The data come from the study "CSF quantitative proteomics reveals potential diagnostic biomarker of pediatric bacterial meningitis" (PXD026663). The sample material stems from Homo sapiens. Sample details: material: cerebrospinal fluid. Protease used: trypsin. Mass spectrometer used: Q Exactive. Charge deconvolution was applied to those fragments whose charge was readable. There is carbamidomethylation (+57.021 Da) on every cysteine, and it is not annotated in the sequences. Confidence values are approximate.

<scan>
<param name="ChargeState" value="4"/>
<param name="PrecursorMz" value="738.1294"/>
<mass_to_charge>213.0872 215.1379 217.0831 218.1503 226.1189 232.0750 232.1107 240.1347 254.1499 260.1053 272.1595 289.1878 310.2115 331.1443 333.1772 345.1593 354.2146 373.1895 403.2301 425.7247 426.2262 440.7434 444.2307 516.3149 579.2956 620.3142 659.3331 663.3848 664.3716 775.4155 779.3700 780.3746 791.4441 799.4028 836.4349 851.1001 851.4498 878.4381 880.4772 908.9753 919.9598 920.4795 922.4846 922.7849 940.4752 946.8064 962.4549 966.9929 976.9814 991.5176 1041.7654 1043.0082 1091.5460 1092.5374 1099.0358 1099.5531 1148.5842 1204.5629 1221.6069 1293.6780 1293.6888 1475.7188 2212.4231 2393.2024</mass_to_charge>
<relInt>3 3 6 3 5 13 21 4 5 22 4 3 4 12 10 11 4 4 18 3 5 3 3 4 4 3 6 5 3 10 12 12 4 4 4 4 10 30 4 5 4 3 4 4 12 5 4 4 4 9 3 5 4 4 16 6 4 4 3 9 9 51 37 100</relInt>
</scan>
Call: IACVLPVLMDGIQSHPQKPFYTVGEK plus a sodium ion in place of a proton (+21.982 Da), site not determined - 0.40
Precursor neutral mass: 2948.488 Da
Annotated peaks: y3 (333.1772), y8 (940.4752), y11 (1293.6888), y17++ (976.9814), y19++ (1099.0358), y20++ (1148.5842), y21 (2393.2024), b3 (345.1593), b4 (444.2307), y8-H2O (922.4846), int VLP (310.2115), int ACV (331.1443), int PQK (354.2146), int CVL (373.1895)